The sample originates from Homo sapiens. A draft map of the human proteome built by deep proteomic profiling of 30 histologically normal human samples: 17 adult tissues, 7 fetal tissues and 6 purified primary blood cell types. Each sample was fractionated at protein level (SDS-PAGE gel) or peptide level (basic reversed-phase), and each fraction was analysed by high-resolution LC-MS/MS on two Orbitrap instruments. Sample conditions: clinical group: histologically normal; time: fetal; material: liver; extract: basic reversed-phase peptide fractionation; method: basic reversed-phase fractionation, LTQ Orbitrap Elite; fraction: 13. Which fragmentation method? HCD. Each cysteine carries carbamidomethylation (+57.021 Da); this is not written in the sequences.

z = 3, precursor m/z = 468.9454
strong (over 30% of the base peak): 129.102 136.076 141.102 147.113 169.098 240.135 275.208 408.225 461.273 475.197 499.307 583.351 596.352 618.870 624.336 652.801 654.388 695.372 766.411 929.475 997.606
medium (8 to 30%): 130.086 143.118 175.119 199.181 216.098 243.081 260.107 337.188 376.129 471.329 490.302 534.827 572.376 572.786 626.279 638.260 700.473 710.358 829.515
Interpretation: PAAPAPAEKTPVKK, near certain, 99%
Elemental formula: C64H109N17O18; Calculated mass: 1403.8136 Da; Share of listed intensity explained: 57%; Protein's organism: Homo sapiens; Observed mass: 1403.814 Da; Residues whose order the peaks leave open: P6-A7, P11-V12
Peak annotations:
m/z 147.113: y1
m/z 275.208: y2
m/z 471.329: y4
m/z 572.376: y5
m/z 700.473: y6
m/z 829.515: y7
m/z 997.606: y9
m/z 499.307: y9^2
m/z 534.827: y10^2
m/z 583.351: y11^2
m/z 618.870: y12^2
m/z 654.388: y13^2
m/z 169.098: b2
m/z 240.135: b3
m/z 337.188: b4
m/z 408.225: b5
m/z 129.102: y1-H2O
m/z 130.086: y1-NH3
m/z 490.302: y9-H2O^2
m/z 141.102: a2
Looks chimeric with: VCSQYAAYGEKK/3 at m/z 468.56, with b2 260.107, y4 461.273, b4 475.197, y5 624.336, b5 638.260, y6 695.372, y7 766.411, y8 929.475